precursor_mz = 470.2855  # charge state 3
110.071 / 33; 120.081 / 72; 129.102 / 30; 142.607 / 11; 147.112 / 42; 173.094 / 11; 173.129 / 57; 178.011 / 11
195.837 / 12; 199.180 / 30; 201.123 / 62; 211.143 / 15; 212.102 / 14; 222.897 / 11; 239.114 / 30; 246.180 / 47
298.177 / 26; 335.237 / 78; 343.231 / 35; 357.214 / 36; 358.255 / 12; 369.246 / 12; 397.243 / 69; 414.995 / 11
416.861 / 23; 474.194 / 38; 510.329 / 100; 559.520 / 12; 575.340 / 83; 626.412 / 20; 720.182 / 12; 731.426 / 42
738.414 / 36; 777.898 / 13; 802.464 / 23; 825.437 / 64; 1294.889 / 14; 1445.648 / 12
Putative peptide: SPIVIPAGVTVEVK
Estimated probability: 98%
Modified residues: none
Calculated mass: 1407.8337 Da
Bond coverage: 8 of 13
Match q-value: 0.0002
Taxon: Flavobacterium johnsoniae
Residues the ladder does not order: S1-I3, G8-V9, T10-E12
Fragment assignments: 510.33 b5; 575.34 y5; 397.24 b4; 246.18 y2; 147.11 y1; 731.43 y7; 357.21 y3-H2O; 129.10 y1-H2O; 298.18 b3; 802.46 y8; 369.25 a4

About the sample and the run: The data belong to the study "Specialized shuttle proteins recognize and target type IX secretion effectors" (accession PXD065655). Sample source (organism): Flavobacterium johnsoniae. Peptides were generated by digestion with trypsin. Instrument = Q Exactive Plus. Charge deconvolution was applied to those fragments whose charge was readable.